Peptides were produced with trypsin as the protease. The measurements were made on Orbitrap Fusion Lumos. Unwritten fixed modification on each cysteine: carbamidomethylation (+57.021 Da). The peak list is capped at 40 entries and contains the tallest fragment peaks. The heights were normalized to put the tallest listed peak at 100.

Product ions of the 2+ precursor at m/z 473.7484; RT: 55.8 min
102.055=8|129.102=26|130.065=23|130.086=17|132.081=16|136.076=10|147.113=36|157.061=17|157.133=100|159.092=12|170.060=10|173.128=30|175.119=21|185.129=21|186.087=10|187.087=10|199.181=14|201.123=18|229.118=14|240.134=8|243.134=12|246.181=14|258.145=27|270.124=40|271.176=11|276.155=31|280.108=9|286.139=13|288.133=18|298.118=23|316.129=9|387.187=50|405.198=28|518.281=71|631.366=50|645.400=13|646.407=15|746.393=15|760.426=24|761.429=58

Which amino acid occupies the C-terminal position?
K (lysine).

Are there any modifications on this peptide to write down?
Negative.

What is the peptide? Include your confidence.
EWIIEEK (confidence 0.99)

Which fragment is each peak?
- y4, 518.281
- y5, 631.366
- y3-H2O, 387.187
- y1, 147.113
- y2, 276.155
- y3, 405.198
- y2-H2O, 258.145
- y1-H2O, 129.102
- b2-H2O, 298.118
- a2, 288.133
- y1-NH3, 130.086
- imm W, 159.092
- b2, 316.129
- a1, 102.055

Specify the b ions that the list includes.
b2.

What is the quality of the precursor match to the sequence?
The calculated value is m/z 473.7477, and the resulting error is +1.6 ppm.